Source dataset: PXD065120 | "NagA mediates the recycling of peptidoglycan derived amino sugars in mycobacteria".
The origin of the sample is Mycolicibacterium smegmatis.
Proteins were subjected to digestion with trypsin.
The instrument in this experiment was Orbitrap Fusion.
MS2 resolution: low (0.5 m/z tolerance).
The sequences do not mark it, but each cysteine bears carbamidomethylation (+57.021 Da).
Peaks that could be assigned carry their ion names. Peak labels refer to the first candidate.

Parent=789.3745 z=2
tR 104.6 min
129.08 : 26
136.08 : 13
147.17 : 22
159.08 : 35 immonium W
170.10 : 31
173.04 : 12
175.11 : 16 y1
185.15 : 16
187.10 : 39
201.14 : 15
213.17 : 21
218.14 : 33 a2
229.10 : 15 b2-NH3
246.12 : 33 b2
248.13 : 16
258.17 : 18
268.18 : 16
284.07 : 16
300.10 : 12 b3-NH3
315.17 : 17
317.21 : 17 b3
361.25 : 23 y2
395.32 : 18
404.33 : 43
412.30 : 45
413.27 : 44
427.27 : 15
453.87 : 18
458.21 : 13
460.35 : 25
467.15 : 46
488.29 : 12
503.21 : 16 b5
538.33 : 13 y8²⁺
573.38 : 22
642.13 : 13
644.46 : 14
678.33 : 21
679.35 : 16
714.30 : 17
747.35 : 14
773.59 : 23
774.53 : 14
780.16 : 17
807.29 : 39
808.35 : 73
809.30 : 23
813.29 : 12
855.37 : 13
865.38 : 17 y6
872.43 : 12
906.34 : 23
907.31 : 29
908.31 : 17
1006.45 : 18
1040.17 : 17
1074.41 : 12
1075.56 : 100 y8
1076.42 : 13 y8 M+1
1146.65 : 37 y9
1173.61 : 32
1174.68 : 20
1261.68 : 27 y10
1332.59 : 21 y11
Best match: NMADAPLFDELWR 0.99
Modified residues: none; Elemental formula: C71H104N18O21S; Mass error: +0.0 ppm; Intensity explained: 29%; Bonds covered: 7 of 12; Measured neutral mass: 1576.734 Da; Stretches of unproven order: N1-M2, P6-L7, F8-L11